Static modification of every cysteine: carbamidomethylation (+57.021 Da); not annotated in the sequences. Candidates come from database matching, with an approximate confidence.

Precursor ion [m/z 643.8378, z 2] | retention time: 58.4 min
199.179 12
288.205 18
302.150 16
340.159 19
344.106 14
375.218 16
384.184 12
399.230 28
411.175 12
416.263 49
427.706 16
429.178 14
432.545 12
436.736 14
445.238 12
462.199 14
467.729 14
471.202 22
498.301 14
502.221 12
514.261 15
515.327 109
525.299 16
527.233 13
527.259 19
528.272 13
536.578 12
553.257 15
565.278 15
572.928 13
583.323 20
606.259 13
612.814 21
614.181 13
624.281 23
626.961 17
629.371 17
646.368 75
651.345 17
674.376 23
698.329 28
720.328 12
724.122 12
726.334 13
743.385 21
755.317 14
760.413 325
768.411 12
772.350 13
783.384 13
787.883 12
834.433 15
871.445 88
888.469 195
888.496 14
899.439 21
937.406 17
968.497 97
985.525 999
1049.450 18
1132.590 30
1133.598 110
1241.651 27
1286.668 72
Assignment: GPFPQNMVQIR
Est. probability: 0.99
Modifications: none
Backbone bonds with an ion: 8 of 10
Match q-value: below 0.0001
Protein: Cadherin-1 (LOC115202968, A0A673WLM0)
Position in protein: 182-192
Neutral mass: 1285.661 Da
Matched peaks: 985.53 = y8 | 760.41 = y6 | 888.47 = y7 | 515.33 = y4 | 968.50 = y8-NH3 | 871.45 = y7-NH3 | 646.37 = y5 | 1286.67 = precursor | 416.26 = y3 | 1132.59 = y9 | 399.23 = y3-NH3 | 698.33 = PQNMVQ internal | 624.28 = b6-NH3 | 471.20 = PQNM internal | 743.39 = y6-NH3 | 340.16 = PQN internal | 527.26 = b5 | 288.21 = y2 | 302.15 = b3 | 755.32 = b7-NH3 | 498.30 = y4-NH3 | 772.35 = b7

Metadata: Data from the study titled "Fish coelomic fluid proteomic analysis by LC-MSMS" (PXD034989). Proteins were proteolysed with trypsin. What were the spectra measured on? timsTOF Pro.